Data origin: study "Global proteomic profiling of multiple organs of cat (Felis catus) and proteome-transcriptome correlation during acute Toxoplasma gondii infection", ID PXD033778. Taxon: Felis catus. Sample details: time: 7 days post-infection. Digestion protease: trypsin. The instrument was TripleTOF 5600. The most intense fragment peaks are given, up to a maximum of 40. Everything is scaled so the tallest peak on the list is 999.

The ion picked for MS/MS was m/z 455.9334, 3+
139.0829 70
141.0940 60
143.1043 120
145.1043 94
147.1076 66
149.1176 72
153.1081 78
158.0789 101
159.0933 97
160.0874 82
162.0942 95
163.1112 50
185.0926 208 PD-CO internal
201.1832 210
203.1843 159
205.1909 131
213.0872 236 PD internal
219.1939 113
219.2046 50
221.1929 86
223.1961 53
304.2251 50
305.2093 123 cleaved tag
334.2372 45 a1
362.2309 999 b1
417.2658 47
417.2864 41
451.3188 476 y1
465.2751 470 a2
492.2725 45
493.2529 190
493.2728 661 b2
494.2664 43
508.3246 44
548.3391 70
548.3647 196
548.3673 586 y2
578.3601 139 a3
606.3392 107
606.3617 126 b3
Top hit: [iTRAQ8plex]-GMLPDPK[iTRAQ8plex], 90%
Precursor error: -12.0 ppm
Neutral mass: 1364.778 Da
Residues whose order the peaks leave open: P4-D5